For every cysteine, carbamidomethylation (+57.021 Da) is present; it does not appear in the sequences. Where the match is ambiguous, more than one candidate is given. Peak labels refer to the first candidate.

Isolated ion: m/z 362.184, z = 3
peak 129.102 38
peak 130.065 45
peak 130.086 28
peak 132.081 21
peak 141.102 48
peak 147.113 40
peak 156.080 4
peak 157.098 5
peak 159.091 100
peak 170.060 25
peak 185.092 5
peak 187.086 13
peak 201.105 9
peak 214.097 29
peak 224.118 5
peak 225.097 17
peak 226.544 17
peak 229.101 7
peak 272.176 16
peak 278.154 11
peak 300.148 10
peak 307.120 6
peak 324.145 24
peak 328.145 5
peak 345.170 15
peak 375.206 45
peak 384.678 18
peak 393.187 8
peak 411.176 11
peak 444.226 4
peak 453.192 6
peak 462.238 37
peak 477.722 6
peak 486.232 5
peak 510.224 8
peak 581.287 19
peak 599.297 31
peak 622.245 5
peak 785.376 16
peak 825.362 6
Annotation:
y1: 147.113
y2: 278.154
y3: 375.206
y4: 462.238
y5: 599.297
y5^2: 300.148
y6: 785.376
y6^2: 393.187
y7^2: 486.232
y1-18: 129.102
y1-17: 130.086
y4-18: 444.226
y5-18: 581.287
y6-17^2: 384.678
y7-17^2: 477.722
a2: 272.176
internal SP-28: 157.098
internal SP: 185.092
internal PM-28: 201.105
internal HS: 225.097
internal PM: 229.101
internal WH: 324.145
internal WHS: 411.176
internal HSPM: 453.192
internal WWH: 510.224
W immonium: 159.091
Candidate sequences:
1. LWWHSPMK, 99%
Formula: C53H73N13O10S
Calculated monoisotopic mass: 1083.5324 Da
Share of listed intensity explained: 68%
Bonds covered: 7 of 7
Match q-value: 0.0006

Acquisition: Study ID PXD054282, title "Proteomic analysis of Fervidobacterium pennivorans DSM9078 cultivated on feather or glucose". Source species: Fervidobacterium pennivorans DSM 9078. Sample conditions: strain: DSM 9078; genome: CP003260. The protein sample was treated with trypsin for digestion. Acquisition was done on Orbitrap Exploris 480.